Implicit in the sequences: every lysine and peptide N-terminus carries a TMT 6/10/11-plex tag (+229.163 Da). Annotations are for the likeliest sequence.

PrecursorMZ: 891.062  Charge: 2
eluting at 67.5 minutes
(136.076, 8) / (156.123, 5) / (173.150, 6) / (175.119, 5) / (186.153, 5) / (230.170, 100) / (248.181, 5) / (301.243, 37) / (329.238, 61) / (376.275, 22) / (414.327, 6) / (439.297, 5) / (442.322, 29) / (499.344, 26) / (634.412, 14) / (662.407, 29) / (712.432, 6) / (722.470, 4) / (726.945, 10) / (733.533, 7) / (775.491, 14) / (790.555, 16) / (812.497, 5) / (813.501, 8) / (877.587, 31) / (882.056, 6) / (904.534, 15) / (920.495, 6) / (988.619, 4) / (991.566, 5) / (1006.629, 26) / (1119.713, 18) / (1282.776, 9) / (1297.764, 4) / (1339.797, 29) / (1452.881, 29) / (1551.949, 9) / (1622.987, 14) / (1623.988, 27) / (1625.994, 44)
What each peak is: 376.275 (y1), 733.533 (y2), 790.555 (y3), 877.587 (y4), 1006.629 (y5), 1119.713 (y6), 1282.776 (y7), 1339.797 (y8), 1452.881 (y9), 726.945 (y9++), 329.238 (b1), 442.322 (b2), 499.344 (b3), 662.407 (b4), 775.491 (b5), 904.534 (b6), 991.566 (b7), 988.619 (y5-H2O), 301.243 (a1), 414.327 (a2), 634.412 (a4), 882.056 (p-H2O++), 136.076 (immonium Y), 230.170 (intact tag)
Match: VLGYIESGKK (99%)
Elemental formula: C74[13C]12H144N15[15N]3O21
Explained intensity: 78%
Cleavages seen: 9 of 9
Neutral mass: 1780.109 Da
Order not fixed by the main ion series: none

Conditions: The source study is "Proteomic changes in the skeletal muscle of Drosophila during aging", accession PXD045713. This one is from Drosophila melanogaster. Experimental condition: run type: fraction series; strain: w1118; material: thorax (skeletal muscle), male; mixed conditions: age 1 week and 8 weeks; fraction: 11. Cleaved with trypsin. Fragment spectra were generated by HCD and measured on Orbitrap Fusion.